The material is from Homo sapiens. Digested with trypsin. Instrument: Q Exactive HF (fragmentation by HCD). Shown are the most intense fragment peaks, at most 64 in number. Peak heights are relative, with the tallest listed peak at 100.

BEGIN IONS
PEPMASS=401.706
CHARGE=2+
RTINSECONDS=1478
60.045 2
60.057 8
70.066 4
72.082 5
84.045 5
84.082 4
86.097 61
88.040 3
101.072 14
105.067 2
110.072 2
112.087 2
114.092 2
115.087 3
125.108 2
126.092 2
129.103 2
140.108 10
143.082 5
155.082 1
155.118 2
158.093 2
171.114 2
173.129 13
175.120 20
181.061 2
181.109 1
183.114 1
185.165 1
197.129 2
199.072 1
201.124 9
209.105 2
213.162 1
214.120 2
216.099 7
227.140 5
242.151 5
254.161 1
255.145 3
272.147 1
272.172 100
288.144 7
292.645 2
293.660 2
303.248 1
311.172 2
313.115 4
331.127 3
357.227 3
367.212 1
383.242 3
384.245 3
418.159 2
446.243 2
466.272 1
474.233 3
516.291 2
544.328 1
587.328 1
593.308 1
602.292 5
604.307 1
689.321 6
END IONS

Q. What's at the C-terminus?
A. Arginine (R).

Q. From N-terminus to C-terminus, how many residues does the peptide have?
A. Residues: 7.

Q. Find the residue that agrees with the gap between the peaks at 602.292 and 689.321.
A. The gap equals 87.029 and corresponds to serine (S), which has a residue mass of 87.032.

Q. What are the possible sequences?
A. LSQSDPR (98%)

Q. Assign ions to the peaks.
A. 60.045 imm S; 70.066 imm P; 84.045 imm Q-NH3; 86.097 imm L/I; 88.040 imm D; 101.072 imm Q; 112.087 imm R-NH3; 158.093 y1-NH3; 173.129 a2; 175.120 y1; 183.114 b2-H2O; 201.124 b2; 216.099 SQ internal; 254.161 y2-H2O; 255.145 y2-NH3; 272.172 y2; 292.645 y5-H2O++; 311.172 b3-H2O; 313.115 QSD-H2O internal; 331.127 QSD internal; 418.159 SQSD internal; 474.233 y4; 602.292 y5; 689.321 y6

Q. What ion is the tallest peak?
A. The peak at m/z 272.172 is y2: the last 2 residues (PR), charge 1+.

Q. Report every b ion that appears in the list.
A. b2.

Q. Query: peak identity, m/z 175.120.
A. mz=175.120; ion=y1; description=the last residue (R), charge 1+